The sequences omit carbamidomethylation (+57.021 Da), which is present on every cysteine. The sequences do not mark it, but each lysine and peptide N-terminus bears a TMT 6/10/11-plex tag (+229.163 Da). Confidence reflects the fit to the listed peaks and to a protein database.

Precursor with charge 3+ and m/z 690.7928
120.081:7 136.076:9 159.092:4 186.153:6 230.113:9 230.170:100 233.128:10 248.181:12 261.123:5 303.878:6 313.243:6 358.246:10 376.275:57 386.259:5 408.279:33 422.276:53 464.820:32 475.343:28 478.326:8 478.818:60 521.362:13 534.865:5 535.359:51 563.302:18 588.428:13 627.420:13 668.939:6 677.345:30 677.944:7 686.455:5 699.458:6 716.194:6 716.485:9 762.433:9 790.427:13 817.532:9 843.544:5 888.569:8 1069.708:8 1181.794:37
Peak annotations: 376.28 is y1, 475.34 is y2, 588.43 is y3, 716.49 is y4, 817.53 is y5, 888.57 is y6, 358.25 is b2 2+, 843.54 is b3, 422.28 is b3 2+, 478.82 is b4 2+, 1069.71 is b5, 535.36 is b5 2+, 627.42 is b7 2+, 677.94 is b8 2+, 699.46 is y4-NH3, 668.94 is b8-H2O 2+, 230.11 is int(TQ), 230.17 is tag ion
Call: KQQILLATQLVK, very strong, 99%
Mass error: +1.0 ppm | Intensity explained: 62% | Backbone bonds with an ion: 10 of 11 | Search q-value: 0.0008 | Observed mass: 2069.357 Da

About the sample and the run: Cleaved with trypsin. Instrument of acquisition: Q Exactive HF. The software merged each recognised isotope cluster into one peak at charge 1.